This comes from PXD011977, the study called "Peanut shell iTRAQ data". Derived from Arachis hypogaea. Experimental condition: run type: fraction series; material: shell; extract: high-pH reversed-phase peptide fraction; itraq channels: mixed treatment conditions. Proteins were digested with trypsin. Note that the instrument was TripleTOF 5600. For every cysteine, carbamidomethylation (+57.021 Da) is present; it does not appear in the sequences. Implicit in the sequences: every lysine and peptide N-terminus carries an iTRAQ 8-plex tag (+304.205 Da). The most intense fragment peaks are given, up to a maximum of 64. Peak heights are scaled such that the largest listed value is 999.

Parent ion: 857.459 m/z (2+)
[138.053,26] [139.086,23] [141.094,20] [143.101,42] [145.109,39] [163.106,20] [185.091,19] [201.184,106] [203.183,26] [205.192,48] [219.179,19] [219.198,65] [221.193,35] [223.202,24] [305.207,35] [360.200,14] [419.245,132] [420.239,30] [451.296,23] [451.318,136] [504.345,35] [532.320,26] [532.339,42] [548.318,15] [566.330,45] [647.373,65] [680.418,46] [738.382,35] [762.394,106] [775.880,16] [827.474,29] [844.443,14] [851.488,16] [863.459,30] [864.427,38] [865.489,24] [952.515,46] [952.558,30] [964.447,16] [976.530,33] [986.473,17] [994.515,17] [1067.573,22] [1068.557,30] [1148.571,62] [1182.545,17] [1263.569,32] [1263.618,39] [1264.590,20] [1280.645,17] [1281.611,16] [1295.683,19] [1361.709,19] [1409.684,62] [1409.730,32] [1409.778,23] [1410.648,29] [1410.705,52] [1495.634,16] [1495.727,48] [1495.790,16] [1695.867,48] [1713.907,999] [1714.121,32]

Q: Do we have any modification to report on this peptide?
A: None.

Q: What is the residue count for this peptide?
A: It contains 10 residues.

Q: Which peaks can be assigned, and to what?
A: {"y1": 451.318, "a2": 504.345, "b2": 532.339, "b3": 647.373, "y4": 738.382, "b4": 762.394, "y5": 851.488, "y6": 952.515, "b6": 976.530, "y7": 1067.573, "b8": 1148.571, "b9": 1263.618, "y9": 1295.683, "precursor": 1713.907}

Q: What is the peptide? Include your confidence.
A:
  NLDDTIGDDK - 0.99

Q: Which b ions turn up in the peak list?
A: b2, b3, b4, b6, b8 and b9.

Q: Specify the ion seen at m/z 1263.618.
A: mz=1263.618; ion=b9; description=the first 9 residues (NLDDTIGDD), charge 1+

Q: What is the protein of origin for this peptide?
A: Polyadenylate-binding protein (Ahy_B10g103251, A0A444X3D0), residues 319 to 328.

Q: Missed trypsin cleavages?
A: None present.